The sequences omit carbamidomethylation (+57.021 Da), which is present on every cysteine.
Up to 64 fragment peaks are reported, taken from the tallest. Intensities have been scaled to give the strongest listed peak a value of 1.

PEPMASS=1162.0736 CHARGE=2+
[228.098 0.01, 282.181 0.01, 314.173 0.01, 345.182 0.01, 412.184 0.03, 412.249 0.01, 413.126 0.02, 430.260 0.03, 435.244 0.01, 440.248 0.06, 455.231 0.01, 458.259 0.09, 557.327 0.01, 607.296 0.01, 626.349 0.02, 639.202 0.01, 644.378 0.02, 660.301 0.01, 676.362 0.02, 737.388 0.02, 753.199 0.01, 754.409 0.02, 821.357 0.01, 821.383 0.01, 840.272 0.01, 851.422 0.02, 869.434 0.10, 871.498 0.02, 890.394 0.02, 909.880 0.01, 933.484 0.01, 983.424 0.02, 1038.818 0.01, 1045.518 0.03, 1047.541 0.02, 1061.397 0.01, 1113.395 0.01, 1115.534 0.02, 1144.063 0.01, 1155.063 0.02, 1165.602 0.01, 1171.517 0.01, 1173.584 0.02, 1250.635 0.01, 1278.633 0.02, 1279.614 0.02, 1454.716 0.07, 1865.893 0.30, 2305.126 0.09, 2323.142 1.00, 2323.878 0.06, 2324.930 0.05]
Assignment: SASVIPAQDPPSQPGTNLESTAR 0.90
Modified residues: none
Formula: C97H159N29O37
Precursor mass error: -5.4 ppm
Matched intensity: 74%
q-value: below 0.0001
Observed mass: 2322.133 Da
Order not shown by the fragments: S1-I5, P6-A7, P10-S12, P14-N17, L18-R23
Peak annotations: b3-H2O 228.10; int. IPA 282.18; int. PAQD 412.18; b5-H2O 440.25; b5 458.26; b7 626.35; y6 676.36; b8-NH3 737.39; b8 754.41; b9-H2O 851.42; b9 869.43; y10 1045.52; y11 1173.58; a13 1250.64; b13 1278.63; y14 1454.72; y18 1865.89; p 2323.14

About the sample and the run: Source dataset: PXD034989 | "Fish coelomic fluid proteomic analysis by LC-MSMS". Digested with trypsin. Data acquired on timsTOF Pro.